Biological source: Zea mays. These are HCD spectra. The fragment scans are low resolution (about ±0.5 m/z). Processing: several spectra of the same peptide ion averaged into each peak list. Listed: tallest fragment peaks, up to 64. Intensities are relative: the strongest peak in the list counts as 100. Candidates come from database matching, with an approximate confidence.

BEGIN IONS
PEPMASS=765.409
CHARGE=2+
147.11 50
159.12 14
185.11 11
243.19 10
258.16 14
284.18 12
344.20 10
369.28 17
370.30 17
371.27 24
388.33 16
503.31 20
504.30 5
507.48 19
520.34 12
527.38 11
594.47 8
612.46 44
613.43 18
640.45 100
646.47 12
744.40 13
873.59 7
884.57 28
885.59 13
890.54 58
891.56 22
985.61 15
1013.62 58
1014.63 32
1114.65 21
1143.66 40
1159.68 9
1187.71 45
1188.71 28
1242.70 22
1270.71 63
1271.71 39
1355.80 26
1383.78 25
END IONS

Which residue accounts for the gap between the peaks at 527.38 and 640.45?
With a residue mass of 113.08, leucine or isoleucine (L/I) matches the gap of 113.07.

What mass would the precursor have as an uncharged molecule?
In daltons, 1528.803, from (m/z − 1.00728) × 2.

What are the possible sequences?
WRPSIPFEEQLK (confident)

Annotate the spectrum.
640.45	b5+
1270.71	b10+
1013.62	b8+
890.54	y7+
147.11	y1+
1187.71	y10+
612.46	a5+
1271.71	b10+ isotope
1014.63	b8+ isotope
1188.71	y10+ isotope
884.57	b7+
1355.80	a11+
1383.78	b11+
371.27	y3-NH3+
891.56	y7+ isotope
1242.70	a10+
1114.65	a9+
507.48	b8++
370.30	y3-H2O+
369.28	b6++
388.33	y3+
985.61	y8-H2O+ or a8+
885.59	b7+ isotope
646.47	y5+
527.38	b4+
243.19	y2-NH3+
594.47	y10++
873.59	y7-NH3+